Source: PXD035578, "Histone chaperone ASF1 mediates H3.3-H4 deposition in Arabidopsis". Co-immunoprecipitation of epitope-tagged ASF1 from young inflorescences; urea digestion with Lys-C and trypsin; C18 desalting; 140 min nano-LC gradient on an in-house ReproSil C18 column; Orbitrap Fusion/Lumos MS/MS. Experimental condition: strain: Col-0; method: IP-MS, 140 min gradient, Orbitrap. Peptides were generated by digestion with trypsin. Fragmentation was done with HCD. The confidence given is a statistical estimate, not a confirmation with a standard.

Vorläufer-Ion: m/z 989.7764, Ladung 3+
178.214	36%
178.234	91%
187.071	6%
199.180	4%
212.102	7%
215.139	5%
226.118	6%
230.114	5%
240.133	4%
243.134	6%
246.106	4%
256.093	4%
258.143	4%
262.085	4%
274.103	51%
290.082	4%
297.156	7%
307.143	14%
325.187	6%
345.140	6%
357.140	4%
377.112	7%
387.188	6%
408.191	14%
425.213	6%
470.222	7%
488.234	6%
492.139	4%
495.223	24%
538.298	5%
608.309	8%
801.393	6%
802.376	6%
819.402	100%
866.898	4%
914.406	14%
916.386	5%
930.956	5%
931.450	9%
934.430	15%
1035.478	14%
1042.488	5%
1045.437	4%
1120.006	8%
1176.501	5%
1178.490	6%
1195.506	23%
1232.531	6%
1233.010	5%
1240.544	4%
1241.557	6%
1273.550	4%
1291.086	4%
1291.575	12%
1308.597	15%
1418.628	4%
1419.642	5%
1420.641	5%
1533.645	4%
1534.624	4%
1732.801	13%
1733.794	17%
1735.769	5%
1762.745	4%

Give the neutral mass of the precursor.
First m/z − 1.00728, then × 3: 2966.307 Da.

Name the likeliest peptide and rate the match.
- SGELTQDSC(+57.02)EKPGAAQIC(+57.02)TDPNLSTC(+57.02)K (prob. 99%)

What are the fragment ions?
187.071 GE internal
212.102 PN internal
215.139 LT internal
226.118 PGA internal
230.114 TQ internal
240.133 EK-H2O internal
243.134 EL internal
246.106 a3
256.093 b3-H2O
258.143 EK internal
262.085 C(+57.02)T internal
274.103 b3
290.082 C(+57.02)E internal
297.156 PGAA internal
307.143 y2
325.187 PNL internal
345.140 TQD internal
377.112 SC(+57.02)E internal
387.188 b4
408.191 y3
425.213 PGAAQ internal
470.222 b5-H2O
488.234 b5
492.139 DSC(+57.02)E internal
495.223 y4
538.298 PGAAQI internal
608.309 y5
801.393 y7-H2O
802.376 y7-NH3
819.402 y7
866.898 y16²⁺
930.956 y17²⁺
931.450 y17²⁺ iso1
934.430 y8
1035.478 y9
1178.490 y10-NH3
1195.506 y10
1240.544 y22²⁺
1291.575 y11-NH3
1308.597 y11
1418.628 y12-H2O
1419.642 y12-H2O iso1
1420.641 y12-H2O iso2
1732.801 y16
1733.794 y16 iso1

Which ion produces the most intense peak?
The ion observed at m/z 819.402 is y7. It represents the last 7 residues (PNLSTCK), charge 1+.

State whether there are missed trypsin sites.
None present.

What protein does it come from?
Uncharacterized protein AT4g26190 (F20B18.300, Q9SZJ0), residues 184 to 210 (not unique: other genes encoding it, 4).